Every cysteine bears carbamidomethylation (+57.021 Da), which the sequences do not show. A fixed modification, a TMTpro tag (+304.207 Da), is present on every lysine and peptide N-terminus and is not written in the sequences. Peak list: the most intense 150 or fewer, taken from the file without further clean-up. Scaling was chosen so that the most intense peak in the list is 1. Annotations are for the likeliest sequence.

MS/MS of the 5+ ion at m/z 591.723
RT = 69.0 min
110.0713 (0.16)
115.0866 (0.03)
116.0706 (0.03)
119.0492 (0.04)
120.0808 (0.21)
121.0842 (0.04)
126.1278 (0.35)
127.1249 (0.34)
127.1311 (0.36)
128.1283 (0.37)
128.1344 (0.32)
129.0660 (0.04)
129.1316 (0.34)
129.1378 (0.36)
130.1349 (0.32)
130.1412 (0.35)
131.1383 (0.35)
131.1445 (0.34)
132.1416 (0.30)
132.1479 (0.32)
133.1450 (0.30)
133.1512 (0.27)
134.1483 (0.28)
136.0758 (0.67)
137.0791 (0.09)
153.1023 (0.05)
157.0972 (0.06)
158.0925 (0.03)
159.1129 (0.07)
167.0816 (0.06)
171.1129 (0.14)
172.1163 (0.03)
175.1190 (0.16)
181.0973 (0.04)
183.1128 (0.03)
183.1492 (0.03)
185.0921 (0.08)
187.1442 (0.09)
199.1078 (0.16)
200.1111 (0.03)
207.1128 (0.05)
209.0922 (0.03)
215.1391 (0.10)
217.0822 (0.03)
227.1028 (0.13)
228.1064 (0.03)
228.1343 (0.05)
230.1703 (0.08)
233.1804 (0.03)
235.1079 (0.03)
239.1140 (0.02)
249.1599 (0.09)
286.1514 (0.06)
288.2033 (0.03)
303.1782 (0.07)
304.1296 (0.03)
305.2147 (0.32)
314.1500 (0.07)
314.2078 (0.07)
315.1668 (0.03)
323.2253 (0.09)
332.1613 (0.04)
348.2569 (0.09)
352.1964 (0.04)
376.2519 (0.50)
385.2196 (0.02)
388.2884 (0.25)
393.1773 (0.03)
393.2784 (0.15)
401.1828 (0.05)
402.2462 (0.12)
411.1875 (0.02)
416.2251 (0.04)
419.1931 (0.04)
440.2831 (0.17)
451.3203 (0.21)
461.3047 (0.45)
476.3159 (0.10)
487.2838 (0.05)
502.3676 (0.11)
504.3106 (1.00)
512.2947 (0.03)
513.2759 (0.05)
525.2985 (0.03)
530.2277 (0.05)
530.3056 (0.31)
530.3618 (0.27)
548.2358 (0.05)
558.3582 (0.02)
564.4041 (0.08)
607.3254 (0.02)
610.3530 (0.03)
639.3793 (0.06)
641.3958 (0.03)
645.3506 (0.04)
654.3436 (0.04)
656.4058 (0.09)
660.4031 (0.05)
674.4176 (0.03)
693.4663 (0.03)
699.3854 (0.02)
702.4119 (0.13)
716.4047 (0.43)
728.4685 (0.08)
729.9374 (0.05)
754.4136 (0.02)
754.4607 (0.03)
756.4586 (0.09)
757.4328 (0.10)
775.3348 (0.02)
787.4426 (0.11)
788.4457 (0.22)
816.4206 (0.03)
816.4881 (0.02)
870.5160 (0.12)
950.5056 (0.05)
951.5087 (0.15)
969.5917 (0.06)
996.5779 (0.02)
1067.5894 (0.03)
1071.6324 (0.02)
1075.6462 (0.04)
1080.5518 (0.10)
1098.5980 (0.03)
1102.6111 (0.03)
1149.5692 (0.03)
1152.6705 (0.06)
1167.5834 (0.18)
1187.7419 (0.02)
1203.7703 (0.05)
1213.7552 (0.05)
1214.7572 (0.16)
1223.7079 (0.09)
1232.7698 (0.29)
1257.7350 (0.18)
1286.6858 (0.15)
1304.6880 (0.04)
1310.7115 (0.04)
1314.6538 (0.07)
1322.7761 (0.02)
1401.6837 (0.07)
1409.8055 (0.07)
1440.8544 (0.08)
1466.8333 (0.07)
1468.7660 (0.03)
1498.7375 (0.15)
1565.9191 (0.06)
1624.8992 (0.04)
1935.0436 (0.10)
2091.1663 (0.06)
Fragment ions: 175.1190 y1 | 303.1782 y2 | 402.2462 y3 | 530.3056 y4 | 716.4047 y6 | 787.4426 y7 | 950.5056 y8 | 376.2519 b1 | 504.3106 b2 | 702.4119 b4 | 158.0925 y1-NH3 | 286.1514 y2-NH3 | 385.2196 y3-NH3 | 512.2947 y4-H2O | 513.2759 y4-NH3 | 699.3854 y6-NH3 | 487.2838 b2-NH3 | 1213.7552 b6-H2O | 656.4058 b7-NH3++ | 348.2569 a1 | 476.3159 a2 | 674.4176 a4 | 314.1500 internal-PSF-H2O | 315.1668 internal-SVQ | 332.1613 internal-PSF | 411.1875 internal-PEPS | 419.1931 internal-PSFS | 548.2358 internal-PSFSE | 756.4586 internal-PKPE | 120.0808 Imm-F | 136.0758 Imm-Y | 305.2147 whole tag | 126.1278 reporter ion | 127.1249 reporter ion | 127.1311 reporter ion | 128.1283 reporter ion | 128.1344 reporter ion | 129.1316 reporter ion | 129.1378 reporter ion | 130.1349 reporter ion | 130.1412 reporter ion | 131.1383 reporter ion | 131.1445 reporter ion | 132.1416 reporter ion | 132.1479 reporter ion | 133.1450 reporter ion | 133.1512 reporter ion | 134.1483 reporter ion | 121.0842 Imm-F isotope | 137.0791 Imm-Y isotope
Call: AQPTPKPEPSFSEYASVQVQR, firm, 99%
Molecular formula: C120[13C]14H210N30[15N]4O40
Matched intensity: 58%
Cleavages seen: 10 of 20

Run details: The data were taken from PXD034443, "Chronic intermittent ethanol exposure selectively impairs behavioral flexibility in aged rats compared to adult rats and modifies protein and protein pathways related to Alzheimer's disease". Species: Rattus norvegicus. Experimental condition: material: hippocampus; time: young adult (8 weeks old at start); tmt mix: ethanol gavage and water gavage rats; fraction: 3. Protein digestion was performed with trypsin. Measurements were performed with Q Exactive HF as the instrument.